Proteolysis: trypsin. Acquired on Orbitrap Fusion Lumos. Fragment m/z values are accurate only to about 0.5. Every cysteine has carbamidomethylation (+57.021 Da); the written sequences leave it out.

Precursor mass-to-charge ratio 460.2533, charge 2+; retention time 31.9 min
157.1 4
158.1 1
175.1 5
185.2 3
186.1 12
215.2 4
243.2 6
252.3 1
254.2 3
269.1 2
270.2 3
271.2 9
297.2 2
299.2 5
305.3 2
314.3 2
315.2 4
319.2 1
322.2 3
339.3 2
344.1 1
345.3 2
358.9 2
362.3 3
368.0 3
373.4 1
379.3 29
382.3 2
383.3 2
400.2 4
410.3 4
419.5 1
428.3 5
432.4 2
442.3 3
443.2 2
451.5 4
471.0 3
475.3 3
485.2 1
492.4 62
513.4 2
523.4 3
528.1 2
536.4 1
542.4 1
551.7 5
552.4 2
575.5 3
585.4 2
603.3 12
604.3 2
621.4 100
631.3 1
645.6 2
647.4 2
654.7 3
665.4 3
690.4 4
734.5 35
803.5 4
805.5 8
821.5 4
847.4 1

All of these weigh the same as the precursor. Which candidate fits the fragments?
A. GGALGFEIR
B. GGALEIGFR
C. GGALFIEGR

B.

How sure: 0.99
Interpreted peaks:
  175.1 y1
  322.2 y2
  379.3 y3
  492.4 y4
  621.4 y5
  734.5 y6
  805.5 y7
  186.1 b3
  299.2 b4
  428.3 b5
  157.1 y1-H2O
  362.3 y3-NH3
  475.3 y4-NH3
  603.3 y5-H2O
  410.3 b5-H2O
  523.4 b6-H2O
  271.2 a4
  400.2 a5